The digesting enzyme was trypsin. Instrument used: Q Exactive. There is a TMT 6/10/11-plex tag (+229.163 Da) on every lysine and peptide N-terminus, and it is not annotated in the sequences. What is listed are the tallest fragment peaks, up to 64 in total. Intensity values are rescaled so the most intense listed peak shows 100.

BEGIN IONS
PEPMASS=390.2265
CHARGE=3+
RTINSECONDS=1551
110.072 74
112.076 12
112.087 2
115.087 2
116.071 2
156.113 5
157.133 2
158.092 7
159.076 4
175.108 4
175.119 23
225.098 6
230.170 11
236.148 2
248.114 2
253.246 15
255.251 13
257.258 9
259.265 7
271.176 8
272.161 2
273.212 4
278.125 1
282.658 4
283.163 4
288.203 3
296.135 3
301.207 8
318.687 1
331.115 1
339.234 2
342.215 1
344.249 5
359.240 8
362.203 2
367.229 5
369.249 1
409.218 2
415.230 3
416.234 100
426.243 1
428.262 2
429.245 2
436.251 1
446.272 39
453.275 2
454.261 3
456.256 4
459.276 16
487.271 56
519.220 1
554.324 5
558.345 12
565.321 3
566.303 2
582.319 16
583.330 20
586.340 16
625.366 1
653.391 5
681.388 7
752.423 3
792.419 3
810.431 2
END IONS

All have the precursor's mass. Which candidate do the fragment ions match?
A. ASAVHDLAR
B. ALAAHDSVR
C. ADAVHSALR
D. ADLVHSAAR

Candidate C. Matched ions (b and y): 6 for A, 2 for B, 11 for C and 3 for D.

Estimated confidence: firm, 99%
Assigned peaks:
110.072 → H immonium
112.087 → R-NH3 immonium
158.092 → y1-NH3+
159.076 → internal SA
175.119 → y1+
225.098 → internal HS
230.170 → whole tag
271.176 → y2-NH3+
272.161 → internal SAL
273.212 → a1+
278.125 → internal HSA-H2O
283.163 → y5-H2O++
288.203 → y2+
296.135 → internal HSA
301.207 → b1+
342.215 → y3-NH3+
359.240 → y3+
362.203 → b5++
409.218 → internal HSAL
416.234 → b2+
428.262 → y4-H2O+
429.245 → y4-NH3+
446.272 → y4+
459.276 → a3+
487.271 → b3+
558.345 → a4+
565.321 → y5-H2O+
566.303 → y5-NH3+
583.330 → y5+
586.340 → b4+
792.419 → b6-H2O+
810.431 → b6+